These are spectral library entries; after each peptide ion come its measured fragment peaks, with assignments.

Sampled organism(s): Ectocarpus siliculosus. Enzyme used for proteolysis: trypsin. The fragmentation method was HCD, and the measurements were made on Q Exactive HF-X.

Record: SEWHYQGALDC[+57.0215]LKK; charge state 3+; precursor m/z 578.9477
120.081  20%
126.055  16%
129.103  100% y1-H2O
130.068  8%
130.087  29% y1-NH3
133.061  10%
136.076  31% imm. Y
141.066  12%
143.118  8%
147.113  52% y1
154.050  19%
157.133  7%
159.076  7%
159.092  33% imm. W
169.061  7%
169.134  10%
171.077  19%
173.129  18%
175.090  12%
175.119  21%
183.113  9%
183.149  15%
185.165  15%
186.088  22%
189.087  66% a2
200.139  7%
201.088  7%
201.123  12%
203.066  7%
204.099  7%
215.139  7%
217.082  34% b2
217.137  21%
228.135  7%
242.186  23%
245.132  26%
254.150  24%
260.146  7%
260.197  24%
275.208  17% y2
276.066  9%
282.144  15%
298.140  8%
301.128  8%
307.117  8%
324.145  34%
335.149  22%
351.166  13%
355.070  8%
356.070  8%
360.658  8%
388.292  7% y3
388.720  10% y6^2
389.149  13% LDC[+57.0215] internal
400.226  11%
430.304  7%
459.269  14%
466.238  7%
480.211  7%
487.207  11% WHY internal
504.236  7%
511.247  11%
540.217  13% b4
548.325  24% y4
559.346  8%
560.345  10%
569.801  7%
570.296  8%
597.271  10%
630.389  10%
631.388  18%
652.793  7%
661.302  19%
663.350  48% y5
666.842  23% y11^2
671.347  61%
703.280  9% b5
717.846  13%
751.364  10% y12-NH3^2
758.416  7%
759.426  10%
759.880  27% y12^2
760.406  27%
766.372  17%
776.434  35% y6
799.448  14%
822.435  8%
847.470  7% y7
856.448  12%
857.447  14%
873.453  7%
874.473  9%
888.360  16% b7
904.493  25% y8
912.528  11%
945.464  12%
959.401  18% b8
970.538  8%
1015.529  8% y9-NH3
1195.614  19% y10
Match confidence: 99%